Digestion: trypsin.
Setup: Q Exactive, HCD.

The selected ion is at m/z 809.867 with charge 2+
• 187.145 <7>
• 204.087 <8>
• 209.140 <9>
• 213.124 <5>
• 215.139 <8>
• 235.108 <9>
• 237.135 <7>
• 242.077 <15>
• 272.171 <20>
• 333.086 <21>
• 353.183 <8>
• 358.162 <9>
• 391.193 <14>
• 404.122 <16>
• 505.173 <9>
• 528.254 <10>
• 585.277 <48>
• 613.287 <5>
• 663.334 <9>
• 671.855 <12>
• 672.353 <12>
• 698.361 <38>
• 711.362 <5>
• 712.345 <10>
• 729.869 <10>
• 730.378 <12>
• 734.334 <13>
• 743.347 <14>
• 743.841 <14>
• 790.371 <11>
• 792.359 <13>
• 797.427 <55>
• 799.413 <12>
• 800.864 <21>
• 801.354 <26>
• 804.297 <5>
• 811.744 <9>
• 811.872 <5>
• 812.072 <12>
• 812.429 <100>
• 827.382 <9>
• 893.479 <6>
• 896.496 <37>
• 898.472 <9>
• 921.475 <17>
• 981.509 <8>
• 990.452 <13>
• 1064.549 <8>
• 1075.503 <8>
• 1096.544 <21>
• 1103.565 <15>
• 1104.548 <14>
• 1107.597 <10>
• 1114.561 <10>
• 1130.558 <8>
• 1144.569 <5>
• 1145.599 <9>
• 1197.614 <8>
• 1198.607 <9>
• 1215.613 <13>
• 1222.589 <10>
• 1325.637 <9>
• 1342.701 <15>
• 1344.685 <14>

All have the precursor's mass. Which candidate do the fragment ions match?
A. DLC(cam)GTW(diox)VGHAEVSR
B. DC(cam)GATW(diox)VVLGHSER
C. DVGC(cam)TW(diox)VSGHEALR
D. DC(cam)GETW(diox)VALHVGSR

It is B, DC(cam)GATW(diox)VVLGHSER. Matched b and y ions: 1 for A, 11 for B, 0 for C and 1 for D.

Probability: 0.90
Assigned peaks: y(7) at 797.427 | y(5) at 585.277 | y(6) at 698.361 | y(8) at 896.496 | p-NH3 2+ at 801.354 | y(9)-H2O at 1096.544 | b(3) at 333.086 | p-H2O 2+ at 800.864 | b(4) at 404.122 | y(3) at 391.193 | y(13)-NH3 2+ at 743.841 | y(13)-H2O 2+ at 743.347 | y(10) at 1215.613 | y(9) at 1114.561 | y(4) at 528.254 | b(5) at 505.173 | y(12)-H2O 2+ at 663.334 | y(10)-H2O isotope at 1198.607 | y(10)-H2O at 1197.614 | b(7)-H2O at 804.297